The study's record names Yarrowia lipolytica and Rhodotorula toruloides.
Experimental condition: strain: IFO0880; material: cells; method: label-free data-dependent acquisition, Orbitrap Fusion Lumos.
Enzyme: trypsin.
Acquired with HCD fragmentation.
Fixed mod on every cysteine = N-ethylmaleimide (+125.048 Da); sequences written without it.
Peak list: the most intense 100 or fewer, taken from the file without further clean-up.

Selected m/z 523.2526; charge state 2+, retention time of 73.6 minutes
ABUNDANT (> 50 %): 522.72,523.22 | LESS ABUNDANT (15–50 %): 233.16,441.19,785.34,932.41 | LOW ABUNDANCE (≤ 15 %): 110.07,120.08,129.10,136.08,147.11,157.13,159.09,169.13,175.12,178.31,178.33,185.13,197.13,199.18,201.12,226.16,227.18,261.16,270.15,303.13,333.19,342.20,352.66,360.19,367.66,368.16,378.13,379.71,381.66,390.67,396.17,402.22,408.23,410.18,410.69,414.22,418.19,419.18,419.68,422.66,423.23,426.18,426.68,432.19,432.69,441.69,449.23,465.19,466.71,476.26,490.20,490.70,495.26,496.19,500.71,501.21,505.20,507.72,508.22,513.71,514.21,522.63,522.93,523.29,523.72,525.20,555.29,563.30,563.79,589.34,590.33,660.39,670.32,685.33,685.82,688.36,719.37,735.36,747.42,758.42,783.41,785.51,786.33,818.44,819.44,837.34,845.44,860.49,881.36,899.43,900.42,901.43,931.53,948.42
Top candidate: LFDDFFNK, 99%
Mods: none | Calculated mass: 1044.4916 Da | Precursor mass error: -1.0 ppm | Intensity explained: 21% | Bonds covered: 7 of 7 | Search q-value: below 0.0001 | Observed mass: 1044.491 Da | Cleavage: one end was not made by the enzyme
Fragment assignments:
147.11 y1
408.23 y3
555.29 y4
670.32 y5
932.41 y7
466.71 y7(2+)
261.16 b2
785.34 b6
129.10 y1-H2O
881.36 b7-H2O
233.16 a2
378.13 internal FDD
525.20 internal FDDF
120.08 imm. F